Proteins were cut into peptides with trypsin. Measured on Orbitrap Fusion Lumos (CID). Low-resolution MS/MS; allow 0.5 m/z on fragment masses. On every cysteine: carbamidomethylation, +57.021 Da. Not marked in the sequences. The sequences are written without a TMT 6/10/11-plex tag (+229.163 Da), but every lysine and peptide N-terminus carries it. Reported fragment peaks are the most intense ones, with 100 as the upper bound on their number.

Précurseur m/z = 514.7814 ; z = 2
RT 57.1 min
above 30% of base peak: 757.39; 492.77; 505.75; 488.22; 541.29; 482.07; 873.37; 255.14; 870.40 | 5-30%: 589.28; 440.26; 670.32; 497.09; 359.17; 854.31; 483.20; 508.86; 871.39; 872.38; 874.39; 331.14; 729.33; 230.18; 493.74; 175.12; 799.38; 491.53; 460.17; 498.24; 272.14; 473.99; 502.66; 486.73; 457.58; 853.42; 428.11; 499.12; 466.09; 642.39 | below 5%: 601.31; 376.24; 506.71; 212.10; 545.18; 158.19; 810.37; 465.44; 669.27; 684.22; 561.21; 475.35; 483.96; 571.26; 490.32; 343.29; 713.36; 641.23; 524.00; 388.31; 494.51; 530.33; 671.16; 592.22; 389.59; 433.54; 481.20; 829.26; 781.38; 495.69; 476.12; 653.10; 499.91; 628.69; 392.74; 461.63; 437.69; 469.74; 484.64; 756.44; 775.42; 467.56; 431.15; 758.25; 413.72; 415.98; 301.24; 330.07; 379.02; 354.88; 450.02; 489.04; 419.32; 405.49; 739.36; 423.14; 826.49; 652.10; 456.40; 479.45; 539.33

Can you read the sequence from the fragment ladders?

The precursor m/z of 514.7814 at charge 2+ translates to a neutral mass of 1027.548 Da.

We read the y series from the C-terminus, starting from water plus a proton (19.018):
y1 175.12: +156.10 = R
y2 272.14: +97.02 = P
y3 343.29: +71.15 = A
y4 440.26: +96.97 = P
y5 541.29: +101.03 = T
y6 670.32: +129.03 = E
From: last y ion; to: whole peptide (MH+); difference: 358.24 = E with the terminal +229.16

b series, read from the N-terminus, beginning at a proton (1.007):
b1 359.17: +358.16 = E with the terminal +229.16
b2 488.22: +129.05 = E
b3 589.28: +101.06 = T
b5 757.39: +168.11 = maybe A + P; order not shown
b6 854.31: +96.92 = P
Whole peptide (MH+, less water) minus the last b ion: 156.23 = R

The matched sequence, EETPAPR, has a theoretical mass of 1027.550 Da.

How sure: 0.99
Marked peaks:
* 175.12 = y1
* 255.14 = y2-NH3
* 272.14 = y2
* 331.14 = a1
* 343.29 = y3
* 359.17 = b1
* 440.26 = y4
* 460.17 = a2
* 488.22 = b2
* 489.04 = b2 isotope
* 505.75 = precursor-H2O²⁺
* 541.29 = y5
* 561.21 = a3
* 571.26 = b3-H2O
* 589.28 = b3
* 670.32 = y6
* 671.16 = y6 isotope
* 729.33 = a5
* 739.36 = b5-H2O
* 757.39 = b5
* 758.25 = b5 isotope
* 854.31 = b6